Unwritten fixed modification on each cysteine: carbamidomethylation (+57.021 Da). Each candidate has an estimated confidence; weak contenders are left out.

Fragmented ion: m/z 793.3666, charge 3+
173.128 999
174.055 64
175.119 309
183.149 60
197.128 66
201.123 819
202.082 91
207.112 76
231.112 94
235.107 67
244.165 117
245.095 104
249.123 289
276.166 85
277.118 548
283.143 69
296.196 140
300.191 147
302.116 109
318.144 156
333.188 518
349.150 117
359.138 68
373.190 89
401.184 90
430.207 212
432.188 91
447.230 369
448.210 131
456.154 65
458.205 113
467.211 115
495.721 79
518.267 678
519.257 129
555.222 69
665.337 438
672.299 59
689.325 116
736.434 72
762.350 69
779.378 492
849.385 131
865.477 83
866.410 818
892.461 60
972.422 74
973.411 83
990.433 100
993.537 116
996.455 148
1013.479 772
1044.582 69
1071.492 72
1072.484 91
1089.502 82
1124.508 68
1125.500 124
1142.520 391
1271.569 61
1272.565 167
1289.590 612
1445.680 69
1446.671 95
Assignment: TVVW(diox)NGPM(ox)GVFEFSNFANGTR - probable, 85%
Mods: dioxidation on W4 and oxidation on M8
Formula: C106H152N28O33S
Monoisotopic mass: 2377.0797 Da
Explained intensity: 81%
Protein match: Phosphoglycerate kinase (pgk, A3DBQ0)
Organism: Acetivibrio thermocellus
Residues the ladder does not order: T1-V2, W4-G6, P7-M8, F16-A17
Assigned peaks:
mz,ion
173.13,a2
175.12,y1
201.12,b2
202.08,int SN
207.11,int FS-CO
235.11,int FS
245.10,int PM(ox)
249.12,int FE-CO
276.17,y2
277.12,int FE
300.19,b3
302.12,int GPM(ox)
318.14,int VW(diox)
333.19,y3
349.15,int FSN
359.14,int GPM(ox)G
401.18,int PM(ox)GV
430.21,y4-NH3
432.19,int VW(diox)N
447.23,y4
665.34,y6
672.30,b6-NH3
689.33,b6
762.35,y7-NH3
779.38,y7
849.39,y8-NH3
866.41,y8
972.42,b9-H2O
973.41,b9-NH3
990.43,b9
996.46,y9-NH3
1013.48,y9
1071.49,b10-H2O
1072.48,b10-NH3
1089.50,b10
1124.51,y10-H2O
1125.50,y10-NH3
1142.52,y10
1271.57,y11-H2O
1272.57,y11-NH3
1289.59,y11
1445.68,y13
1446.67,y13 M+1

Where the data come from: Enzyme: trypsin. Run on Q Exactive, fragmented with HCD.